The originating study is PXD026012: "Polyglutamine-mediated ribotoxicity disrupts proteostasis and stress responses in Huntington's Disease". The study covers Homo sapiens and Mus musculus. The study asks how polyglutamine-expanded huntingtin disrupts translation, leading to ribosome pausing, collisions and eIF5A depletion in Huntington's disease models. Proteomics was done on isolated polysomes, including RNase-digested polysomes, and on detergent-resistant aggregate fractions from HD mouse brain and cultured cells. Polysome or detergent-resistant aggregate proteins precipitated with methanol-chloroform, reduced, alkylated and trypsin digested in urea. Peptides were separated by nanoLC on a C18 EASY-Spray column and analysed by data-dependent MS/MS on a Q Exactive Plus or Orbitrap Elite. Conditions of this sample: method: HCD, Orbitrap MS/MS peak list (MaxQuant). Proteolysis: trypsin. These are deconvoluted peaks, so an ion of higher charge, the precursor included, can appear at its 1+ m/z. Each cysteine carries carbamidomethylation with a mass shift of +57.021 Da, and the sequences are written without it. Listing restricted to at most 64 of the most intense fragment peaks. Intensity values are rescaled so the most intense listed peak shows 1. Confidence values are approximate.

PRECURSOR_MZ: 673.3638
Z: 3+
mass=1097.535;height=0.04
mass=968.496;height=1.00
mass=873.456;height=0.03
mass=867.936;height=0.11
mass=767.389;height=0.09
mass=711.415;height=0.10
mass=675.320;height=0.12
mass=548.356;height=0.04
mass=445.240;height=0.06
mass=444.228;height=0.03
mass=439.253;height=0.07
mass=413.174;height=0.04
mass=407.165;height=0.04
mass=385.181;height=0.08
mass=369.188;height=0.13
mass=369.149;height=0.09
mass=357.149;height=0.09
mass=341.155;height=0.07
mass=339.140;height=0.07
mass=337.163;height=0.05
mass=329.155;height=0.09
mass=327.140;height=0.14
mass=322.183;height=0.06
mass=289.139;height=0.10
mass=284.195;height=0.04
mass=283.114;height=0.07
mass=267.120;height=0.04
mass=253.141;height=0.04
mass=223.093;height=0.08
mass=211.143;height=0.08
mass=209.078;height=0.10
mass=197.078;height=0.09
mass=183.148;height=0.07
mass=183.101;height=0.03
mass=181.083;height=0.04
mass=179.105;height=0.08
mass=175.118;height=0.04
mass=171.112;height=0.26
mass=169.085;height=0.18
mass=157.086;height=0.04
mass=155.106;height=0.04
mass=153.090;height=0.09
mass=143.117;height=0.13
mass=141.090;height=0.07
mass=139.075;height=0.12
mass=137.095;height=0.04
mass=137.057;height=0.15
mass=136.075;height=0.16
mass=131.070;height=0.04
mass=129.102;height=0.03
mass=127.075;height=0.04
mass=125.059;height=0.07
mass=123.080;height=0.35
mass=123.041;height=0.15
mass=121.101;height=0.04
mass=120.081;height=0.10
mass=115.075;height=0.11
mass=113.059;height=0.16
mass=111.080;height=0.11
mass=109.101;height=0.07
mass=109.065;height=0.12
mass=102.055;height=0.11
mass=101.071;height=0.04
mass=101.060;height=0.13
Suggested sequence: AVLPLLDAQEPCYLLFR [near certain, 99%]
Modified residues: only the fixed ones
Molecular formula: C94H148N22O25S
Monoisotopic mass: 2017.0707 Da
Mass error: -0.5 ppm
Matched intensity: 35%
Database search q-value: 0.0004
Fragment matches: 101.071 imm. Q, 102.055 imm. E, 120.081 imm. F, 136.075 imm. Y, 143.117 a2, 171.112 b2, 175.118 y1, 284.195 b3, 322.183 y2, 439.253 internal PLLD, 548.356 y4, 711.415 y5, 867.936 y14^2, 968.496 y7, 1097.535 y8